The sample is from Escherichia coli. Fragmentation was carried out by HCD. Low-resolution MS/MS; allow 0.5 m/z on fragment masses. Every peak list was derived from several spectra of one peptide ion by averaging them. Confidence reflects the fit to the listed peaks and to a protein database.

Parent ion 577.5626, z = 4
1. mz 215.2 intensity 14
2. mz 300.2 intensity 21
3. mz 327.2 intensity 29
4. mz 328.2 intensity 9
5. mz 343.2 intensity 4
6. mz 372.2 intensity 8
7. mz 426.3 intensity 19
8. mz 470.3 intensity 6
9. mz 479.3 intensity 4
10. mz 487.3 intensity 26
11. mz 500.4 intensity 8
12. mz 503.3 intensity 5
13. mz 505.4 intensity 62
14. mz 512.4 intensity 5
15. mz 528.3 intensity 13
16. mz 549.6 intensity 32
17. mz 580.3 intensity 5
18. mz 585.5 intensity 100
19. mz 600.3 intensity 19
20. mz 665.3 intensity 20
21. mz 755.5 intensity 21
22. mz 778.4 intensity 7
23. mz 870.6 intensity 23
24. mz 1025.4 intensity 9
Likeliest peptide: DLEEIPDNVIADL[Label:13C(6)]DIHPVKR
Confidence: probable
Modifications: a heavy SILAC label on L13
Molecular formula: C95[13C]6H165N27O34
Monoisotopic mass: 2306.2214 Da
Explained intensity: 34%
Backbone bonds with an ion: 4 of 19
Protein's organism: Escherichia coli
Order taken from the database: D1-E4, P6-V9, A11-R20
Matched peaks: 470.3 b4-17, 487.3 b4, 585.5 y10^2+, 600.3 b5, 1025.4 b9